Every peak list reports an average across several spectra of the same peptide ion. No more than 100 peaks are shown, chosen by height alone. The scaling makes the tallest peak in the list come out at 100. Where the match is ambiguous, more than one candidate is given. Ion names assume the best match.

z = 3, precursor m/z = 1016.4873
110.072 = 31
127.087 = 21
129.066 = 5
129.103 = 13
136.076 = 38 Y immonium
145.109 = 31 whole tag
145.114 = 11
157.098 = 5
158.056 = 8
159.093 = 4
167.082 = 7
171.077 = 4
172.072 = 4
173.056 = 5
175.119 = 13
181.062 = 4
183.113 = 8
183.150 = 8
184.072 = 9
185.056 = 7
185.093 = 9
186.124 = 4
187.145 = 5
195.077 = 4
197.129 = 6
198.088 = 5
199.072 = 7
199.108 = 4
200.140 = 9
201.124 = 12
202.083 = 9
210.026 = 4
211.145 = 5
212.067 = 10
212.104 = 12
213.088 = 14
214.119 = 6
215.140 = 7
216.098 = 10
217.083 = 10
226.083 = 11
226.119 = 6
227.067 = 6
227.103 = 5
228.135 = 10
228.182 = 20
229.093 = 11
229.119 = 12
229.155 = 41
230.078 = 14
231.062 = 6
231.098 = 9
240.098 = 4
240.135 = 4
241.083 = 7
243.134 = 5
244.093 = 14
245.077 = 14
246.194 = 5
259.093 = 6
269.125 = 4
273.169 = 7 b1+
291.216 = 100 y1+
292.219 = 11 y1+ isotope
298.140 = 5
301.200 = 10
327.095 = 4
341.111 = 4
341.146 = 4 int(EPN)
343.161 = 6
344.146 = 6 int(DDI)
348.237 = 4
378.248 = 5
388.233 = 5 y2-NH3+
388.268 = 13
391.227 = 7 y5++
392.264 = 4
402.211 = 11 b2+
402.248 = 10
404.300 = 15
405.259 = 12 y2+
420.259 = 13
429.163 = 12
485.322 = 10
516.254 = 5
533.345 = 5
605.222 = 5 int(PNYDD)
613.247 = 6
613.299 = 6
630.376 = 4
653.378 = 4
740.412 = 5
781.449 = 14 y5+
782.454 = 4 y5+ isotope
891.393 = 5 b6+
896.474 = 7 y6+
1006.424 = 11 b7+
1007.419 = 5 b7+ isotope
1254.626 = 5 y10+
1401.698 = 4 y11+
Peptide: (+144.10)-QEPNYDDIDEVALFSGVDDGRYNK(+144.10)
Probability correct: 0.99
Mods: an iTRAQ 4-plex tag on the N-terminus and an iTRAQ 4-plex tag on K24
Chemical formula: C127[13C]6H199N33[15N]2O47
Monoisotopic mass: 3046.4400 Da
Explained intensity: 30%
Bond coverage: 10 of 23

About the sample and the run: The sample under study is from Plasmodium falciparum. Fragmentation | HCD.